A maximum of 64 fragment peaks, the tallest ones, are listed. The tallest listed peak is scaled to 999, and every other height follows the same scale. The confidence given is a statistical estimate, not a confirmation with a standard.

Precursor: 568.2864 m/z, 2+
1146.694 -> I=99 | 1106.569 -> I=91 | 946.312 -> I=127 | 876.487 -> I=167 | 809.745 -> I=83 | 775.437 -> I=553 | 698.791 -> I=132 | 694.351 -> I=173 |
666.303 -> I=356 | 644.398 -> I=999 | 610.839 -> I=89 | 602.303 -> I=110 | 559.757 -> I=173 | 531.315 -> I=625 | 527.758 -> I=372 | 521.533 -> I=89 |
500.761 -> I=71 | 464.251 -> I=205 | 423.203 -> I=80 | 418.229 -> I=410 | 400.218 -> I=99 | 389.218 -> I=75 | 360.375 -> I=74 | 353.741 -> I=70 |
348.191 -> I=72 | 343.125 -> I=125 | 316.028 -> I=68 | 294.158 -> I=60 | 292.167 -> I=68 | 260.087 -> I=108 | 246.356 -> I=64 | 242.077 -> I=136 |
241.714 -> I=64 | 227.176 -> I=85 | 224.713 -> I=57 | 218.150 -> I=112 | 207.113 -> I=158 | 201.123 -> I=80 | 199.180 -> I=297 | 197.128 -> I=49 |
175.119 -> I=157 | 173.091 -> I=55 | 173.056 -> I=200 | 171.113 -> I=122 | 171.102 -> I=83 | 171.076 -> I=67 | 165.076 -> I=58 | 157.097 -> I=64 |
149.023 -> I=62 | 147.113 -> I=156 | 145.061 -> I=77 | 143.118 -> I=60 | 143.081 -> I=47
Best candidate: DGSTMLIEAAK - 99%
Elemental formula: C47H82N12O18S; Theoretical neutral mass: 1134.5591 Da; Precursor mass error: -0.7 ppm; Matched intensity: 53%; Bonds covered: 8 of 10
Peaks accounted for: {"int(AA)": 143.081, "a2": 145.061, "y1": 147.113, "b2": 173.056, "int(LI-28)": 199.180, "y2-17": 201.123, "y2": 218.150, "int(LI)": 227.176, "b3-18": 242.077, "b3": 260.087, "b4-18": 343.125, "y4-18": 400.218, "y4": 418.229, "y5": 531.315, "y6": 644.398, "y7": 775.437, "y8": 876.487}

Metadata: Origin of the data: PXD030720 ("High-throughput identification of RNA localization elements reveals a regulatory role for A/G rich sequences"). Organism: Mus musculus. Desthiobiotinylated in vitro transcribed RNA probes on streptavidin beads incubated with differentiated CAD or N2a cell lysate; eluates TCA-precipitated, microwave-assisted trypsin digestion; nanoAcquity UPLC with Q Exactive, HCD; MaxQuant label-free. Enzymatic digestion was performed using trypsin. Note that the instrument was Q Exactive HF. Peaks come from MaxQuant's processed lists, in which most multiply charged fragments are given as 1+.